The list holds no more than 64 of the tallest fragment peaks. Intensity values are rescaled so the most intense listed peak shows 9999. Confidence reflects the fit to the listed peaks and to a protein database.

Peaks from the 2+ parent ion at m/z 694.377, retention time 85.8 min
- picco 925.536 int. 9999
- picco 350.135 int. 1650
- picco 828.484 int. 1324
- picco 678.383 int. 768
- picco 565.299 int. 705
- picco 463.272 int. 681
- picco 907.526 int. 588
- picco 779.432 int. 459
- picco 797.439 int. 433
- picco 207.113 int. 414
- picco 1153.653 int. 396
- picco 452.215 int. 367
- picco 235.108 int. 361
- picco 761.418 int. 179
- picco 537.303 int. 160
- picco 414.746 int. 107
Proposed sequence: SFDIPPQEILTK
Est. probability: 0.90
Bond coverage: 4 of 11
From protein: Stomatin (STOM, P27105)
Protein's organism: Homo sapiens
Observed mass: 1386.739 Da
Fragment annotation: 207.113 = a_2 | 235.108 = b_2 | 350.135 = b_3 | 414.746 = y_7(2+) | 452.215 = internal-PPQE | 463.272 = y_8(2+) | 565.299 = internal-PPQEI | 678.383 = internal-PPQEIL | 828.484 = y_7 | 907.526 = y_8-H2O | 925.536 = y_8 | 1153.653 = y_10

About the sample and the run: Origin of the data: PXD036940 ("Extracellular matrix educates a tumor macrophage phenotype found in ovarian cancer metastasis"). Species: Homo sapiens. The study asks whether the tumor extracellular matrix directly educates tumor-associated macrophage phenotypes in ovarian cancer omental metastasis. Patient metastatic tissues were decellularized, and their ECM composition was profiled by ECM-focused proteomics; these profiles were grouped into ECM composition groups and related to disease score and immune cell counts. Monocytes were then cultured on the decellularized tissues. The sample: clinical group: ovarian cancer metastasis; extract: ECM enrichment, urea solubilization, trypsin digest. The peptides result from digestion with trypsin. Acquisition was done on Q Exactive.